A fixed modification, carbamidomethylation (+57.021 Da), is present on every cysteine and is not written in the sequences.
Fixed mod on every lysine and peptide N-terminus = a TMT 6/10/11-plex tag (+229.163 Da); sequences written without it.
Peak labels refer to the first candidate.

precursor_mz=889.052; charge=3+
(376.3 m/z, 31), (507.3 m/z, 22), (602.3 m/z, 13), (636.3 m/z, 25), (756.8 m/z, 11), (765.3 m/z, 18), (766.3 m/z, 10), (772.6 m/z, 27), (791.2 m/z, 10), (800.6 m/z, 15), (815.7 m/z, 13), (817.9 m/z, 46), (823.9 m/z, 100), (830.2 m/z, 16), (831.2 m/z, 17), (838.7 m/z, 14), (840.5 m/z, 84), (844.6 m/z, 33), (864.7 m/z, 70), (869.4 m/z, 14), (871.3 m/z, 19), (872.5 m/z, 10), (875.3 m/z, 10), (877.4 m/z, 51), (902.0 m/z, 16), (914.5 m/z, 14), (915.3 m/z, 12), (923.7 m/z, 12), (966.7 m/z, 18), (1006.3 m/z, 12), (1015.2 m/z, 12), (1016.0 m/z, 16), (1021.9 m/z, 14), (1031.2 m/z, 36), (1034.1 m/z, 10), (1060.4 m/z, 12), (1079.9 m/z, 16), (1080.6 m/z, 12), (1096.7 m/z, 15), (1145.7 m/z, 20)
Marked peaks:
376.3  y1
507.3  y2
602.3  b4
636.3  y3
756.8  b12^2
765.3  y4
766.3  y4 isotope
772.6  b13-98^2
830.2  y11^2
877.4  b7
902.0  b15-98^2
966.7  b16-98^2
1015.2  b16^2
1031.2  b17-98^2
1079.9  b17^2 or y16-18^2
1096.7  b18-98^2
Possible sequences:
#1 SATLSSTES[+79.9663]TAS[+79.9663]EMQEEMK: 0.30
#2 SATLSSTEST[+79.9663]AS[+79.9663]EMQEEMK: 0.25
#3 SATLSSTES[+79.9663]T[+79.9663]ASEMQEEMK: 0.10
The site of the modification is ambiguous.

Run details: Biological source: Homo sapiens. Protein cleavage by trypsin. Instrument used: Orbitrap Fusion Lumos. Fragmentation used: CID. Low-resolution MS/MS; allow 0.5 m/z on fragment masses.